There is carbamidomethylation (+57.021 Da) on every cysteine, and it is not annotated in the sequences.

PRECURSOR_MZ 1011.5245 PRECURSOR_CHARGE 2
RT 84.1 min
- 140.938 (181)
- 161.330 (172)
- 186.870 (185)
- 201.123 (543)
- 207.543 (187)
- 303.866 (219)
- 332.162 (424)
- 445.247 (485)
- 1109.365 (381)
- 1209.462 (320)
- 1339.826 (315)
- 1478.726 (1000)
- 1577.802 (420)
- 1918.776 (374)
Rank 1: TVMIVVSDSQETIENTKK (weak)
Measured neutral mass: 2021.034 Da
Interpreted peaks: 1478.726 y13 | 1577.802 y14 | 201.123 b2 | 332.162 b3 | 445.247 b4

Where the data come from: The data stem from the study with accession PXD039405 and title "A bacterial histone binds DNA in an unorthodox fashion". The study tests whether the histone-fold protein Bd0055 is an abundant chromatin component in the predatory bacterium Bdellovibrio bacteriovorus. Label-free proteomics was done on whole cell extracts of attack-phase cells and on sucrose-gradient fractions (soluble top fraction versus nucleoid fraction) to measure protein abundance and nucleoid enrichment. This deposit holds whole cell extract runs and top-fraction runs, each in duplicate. Digestion protease: trypsin. For these spectra the fragmentation method was HCD.